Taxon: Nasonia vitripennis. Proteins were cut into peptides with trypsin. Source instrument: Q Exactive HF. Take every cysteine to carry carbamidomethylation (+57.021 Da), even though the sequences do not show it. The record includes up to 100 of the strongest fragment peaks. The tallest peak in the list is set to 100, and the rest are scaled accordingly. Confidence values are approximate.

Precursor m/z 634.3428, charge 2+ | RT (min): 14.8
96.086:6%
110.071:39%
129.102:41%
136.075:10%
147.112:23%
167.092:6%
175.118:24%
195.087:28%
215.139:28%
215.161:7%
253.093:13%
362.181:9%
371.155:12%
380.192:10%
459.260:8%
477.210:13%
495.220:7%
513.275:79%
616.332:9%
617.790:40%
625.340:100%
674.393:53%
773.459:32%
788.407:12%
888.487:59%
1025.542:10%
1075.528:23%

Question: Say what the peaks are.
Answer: 175.118 = y1 +R | 459.260 = y4 +GNL | 674.393 = y6 +SK | 773.459 = y7 +V | 888.487 = y8 +D | 1025.542 = y9 +H | 513.275 = y9^2 | 380.192 = b3 +EIH | 495.220 = b4 +D | 362.181 = b3-H2O | 477.210 = b4-H2O | 215.139 = a2 | 625.340 = prec-H2O^2 | 253.093 = internal HD | 110.071 = imm(H)

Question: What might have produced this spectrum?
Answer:
  EIHDVSKGNLR (prob. 99%)

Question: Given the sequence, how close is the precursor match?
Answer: The computed m/z is 634.3413; the error is therefore +2.4 ppm.

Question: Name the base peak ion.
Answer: The signal at m/z 625.340 corresponds to prec-H2O^2, namely the whole peptide after loss of water.

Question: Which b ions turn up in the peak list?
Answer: b3 and b4.

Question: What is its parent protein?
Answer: Uncharacterized protein (A0A7M7Q3P4), residues 205 to 215.